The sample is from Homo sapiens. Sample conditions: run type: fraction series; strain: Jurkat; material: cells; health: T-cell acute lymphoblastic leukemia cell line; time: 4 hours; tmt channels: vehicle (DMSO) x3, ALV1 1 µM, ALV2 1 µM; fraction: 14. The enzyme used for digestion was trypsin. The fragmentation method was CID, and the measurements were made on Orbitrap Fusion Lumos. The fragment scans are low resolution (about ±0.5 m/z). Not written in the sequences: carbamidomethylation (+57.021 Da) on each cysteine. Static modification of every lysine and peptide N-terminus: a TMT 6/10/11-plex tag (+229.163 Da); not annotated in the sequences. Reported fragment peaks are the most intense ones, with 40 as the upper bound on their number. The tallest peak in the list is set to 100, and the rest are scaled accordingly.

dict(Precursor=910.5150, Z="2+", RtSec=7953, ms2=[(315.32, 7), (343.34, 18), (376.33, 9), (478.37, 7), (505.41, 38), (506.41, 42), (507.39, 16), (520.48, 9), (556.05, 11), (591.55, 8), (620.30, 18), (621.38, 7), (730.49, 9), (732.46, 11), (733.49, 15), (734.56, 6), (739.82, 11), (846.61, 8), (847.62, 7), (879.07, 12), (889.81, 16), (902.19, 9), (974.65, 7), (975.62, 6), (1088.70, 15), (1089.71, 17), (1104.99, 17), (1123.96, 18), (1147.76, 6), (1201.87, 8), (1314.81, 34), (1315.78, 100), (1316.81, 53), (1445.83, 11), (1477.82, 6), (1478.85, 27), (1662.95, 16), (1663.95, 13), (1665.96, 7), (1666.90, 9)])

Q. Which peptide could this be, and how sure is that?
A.
1) LYPEGGQLLDEK, very high, 99%

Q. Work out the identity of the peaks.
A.
315.32 → a1
343.34 → b1
376.33 → y1
478.37 → a2
505.41 → y2
506.41 → b2
507.39 → b2 M+1
620.30 → y3
621.38 → y3 M+1
730.49 → y11-18(2+)
732.46 → b4
733.49 → y4
734.56 → y4 M+1
739.82 → y11(2+)
1088.70 → y8
1314.81 → y10
1315.78 → b10
1316.81 → b10 M+1
1477.82 → y11